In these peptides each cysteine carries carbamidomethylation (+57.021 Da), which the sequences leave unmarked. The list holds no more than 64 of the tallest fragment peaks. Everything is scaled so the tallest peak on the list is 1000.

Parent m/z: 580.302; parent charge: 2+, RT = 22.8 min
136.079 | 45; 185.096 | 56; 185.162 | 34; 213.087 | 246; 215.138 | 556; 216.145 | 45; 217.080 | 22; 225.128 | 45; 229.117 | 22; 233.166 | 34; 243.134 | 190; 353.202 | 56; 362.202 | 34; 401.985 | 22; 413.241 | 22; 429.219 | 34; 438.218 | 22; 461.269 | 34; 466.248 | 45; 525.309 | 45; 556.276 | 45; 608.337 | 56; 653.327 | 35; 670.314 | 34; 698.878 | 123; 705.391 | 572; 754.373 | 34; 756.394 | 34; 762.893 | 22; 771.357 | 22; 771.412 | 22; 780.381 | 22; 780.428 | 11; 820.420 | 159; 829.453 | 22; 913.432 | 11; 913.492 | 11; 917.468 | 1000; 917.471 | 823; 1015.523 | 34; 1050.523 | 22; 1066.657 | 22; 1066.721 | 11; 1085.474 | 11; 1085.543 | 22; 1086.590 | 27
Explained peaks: 362.20 (y(3) +SQK) | 461.27 (y(4) +V) | 608.34 (y(5) +F) | 705.39 (y(6) +P) | 353.20 (y(6)++) | 820.42 (y(7) +D) | 917.47 (y(8) +P) | 243.13 (b(2) +EL) | 780.38 (b(7)-H2O) | 215.14 (a(2)) | 213.09 (internal PD) | 556.28 (internal PDPFV)
Assignment: ELPDPFVSQK (0.99)
Modified residues: none
Backbone bonds with an ion: 6 of 9
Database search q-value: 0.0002
Precursor neutral mass: 1158.589 Da
Stretches of unproven order: E1-L2, S8-K10

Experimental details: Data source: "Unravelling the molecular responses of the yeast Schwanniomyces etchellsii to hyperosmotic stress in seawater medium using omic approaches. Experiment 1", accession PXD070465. Digested with trypsin. MS/MS acquired on TripleTOF 6600+.